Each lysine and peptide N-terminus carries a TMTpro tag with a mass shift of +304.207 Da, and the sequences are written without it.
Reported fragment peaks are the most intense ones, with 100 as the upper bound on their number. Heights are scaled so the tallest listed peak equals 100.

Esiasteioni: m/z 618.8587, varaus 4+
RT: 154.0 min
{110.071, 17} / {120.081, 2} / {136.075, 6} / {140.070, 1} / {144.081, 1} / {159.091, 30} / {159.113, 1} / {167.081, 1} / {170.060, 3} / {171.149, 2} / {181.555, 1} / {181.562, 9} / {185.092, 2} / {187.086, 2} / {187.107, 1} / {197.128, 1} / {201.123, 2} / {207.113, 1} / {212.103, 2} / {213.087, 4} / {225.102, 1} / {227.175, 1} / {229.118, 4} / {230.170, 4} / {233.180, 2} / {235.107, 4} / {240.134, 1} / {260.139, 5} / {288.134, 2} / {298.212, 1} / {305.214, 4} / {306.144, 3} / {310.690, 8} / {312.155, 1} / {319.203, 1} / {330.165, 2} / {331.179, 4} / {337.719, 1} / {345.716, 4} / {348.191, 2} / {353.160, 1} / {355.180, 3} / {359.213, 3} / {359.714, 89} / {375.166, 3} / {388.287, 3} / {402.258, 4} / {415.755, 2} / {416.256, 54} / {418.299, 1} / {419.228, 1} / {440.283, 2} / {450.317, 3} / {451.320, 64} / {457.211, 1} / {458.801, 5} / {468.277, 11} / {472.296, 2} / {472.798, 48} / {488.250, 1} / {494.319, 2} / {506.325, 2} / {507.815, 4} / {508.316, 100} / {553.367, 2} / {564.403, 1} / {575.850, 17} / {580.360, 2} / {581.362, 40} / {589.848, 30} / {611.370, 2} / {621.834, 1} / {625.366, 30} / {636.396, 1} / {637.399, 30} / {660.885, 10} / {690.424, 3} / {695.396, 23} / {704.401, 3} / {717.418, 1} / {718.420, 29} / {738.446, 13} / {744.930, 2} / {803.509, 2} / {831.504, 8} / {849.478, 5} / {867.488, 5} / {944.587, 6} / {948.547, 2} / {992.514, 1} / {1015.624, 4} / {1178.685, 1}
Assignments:
immonium H	110.071
immonium Y	136.075
immonium W	159.091
internal-SV-CO	159.113
internal-SV	187.107
internal-VE-CO	201.123
internal-AY-CO	207.113
internal-IL	227.175
internal-VE	229.118
internal-AY	235.107
internal-TW-CO	260.139
internal-TW	288.134
internal-ILA	298.212
intact tag	305.214
internal-AYA	306.144
y2-NH3^2	310.690
internal-VET-H2O	312.155
y2^2	319.203
internal-VET	330.165
internal-LAY	348.191
b3^2	359.714
b4^2	416.256
internal-LAYA	419.228
a1	440.283
y1	451.320
b1	468.277
b5^2	472.798
b6^2	508.316
a2	553.367
b2	581.362
b7^2	589.848
b8^2	625.366
y2	637.399
b9^2	660.885
a3	690.424
b10-H2O^2	695.396
b10^2	704.401
b3	718.420
y3	738.446
b11-H2O^2	744.930
a4	803.509
b4	831.504
y4-H2O	849.478
y4	867.488
b5	944.587
y5-H2O	948.547
b6	1015.624
b7	1178.685
Peptide candidates:
1. YIHILAYAASVVETWK, probability 99%
PTMs: only the fixed ones
Elemental formula: C106[13C]14H184N22[15N]4O29
Calculated monoisotopic mass: 2471.4074 Da
Share of listed intensity explained: 86%
Backbone bonds with an ion: 14 of 15
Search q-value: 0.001
Neutral mass: 2471.406 Da
Stretches of unproven order: none

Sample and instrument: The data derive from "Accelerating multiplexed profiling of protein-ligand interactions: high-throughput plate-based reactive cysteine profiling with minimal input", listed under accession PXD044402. Sample source (organism): Homo sapiens. Experimental condition: strain: HEK293T; material: cell lysate; extract: DBIA-labelled cysteine peptides, streptavidin enrichment. Digestion enzyme: trypsin. The peptide ions were fragmented by HCD; the mass spectrometer was Orbitrap Eclipse.